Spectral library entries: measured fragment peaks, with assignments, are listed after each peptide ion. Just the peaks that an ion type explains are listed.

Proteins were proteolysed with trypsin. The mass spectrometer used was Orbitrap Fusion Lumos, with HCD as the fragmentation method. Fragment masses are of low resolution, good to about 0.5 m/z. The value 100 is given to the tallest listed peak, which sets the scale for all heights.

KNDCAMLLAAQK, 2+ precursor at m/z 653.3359
<pre>
258.2[37] (y2-NH3)
341.2[28] (b3-NH3)
346.2[44] (y3)
358.3[25] (b3)
417.2[41] (y4)
530.5[43] (y5)
643.6[51] (y6)
644.6[100] (p-H2O++)
645.4[36] (b6-H2O)
776.4[71] (b7)
845.6[24] (y8)
889.5[39] (b8)
948.5[27] (y9)
960.5[37] (b9)
1031.5[23] (b10)
1063.6[47] (y10)
1064.6[23] (y10 13C)
1160.6[28] (y11-NH3)
1177.6[68] (y11)
</pre>
Confidence: very high, 99%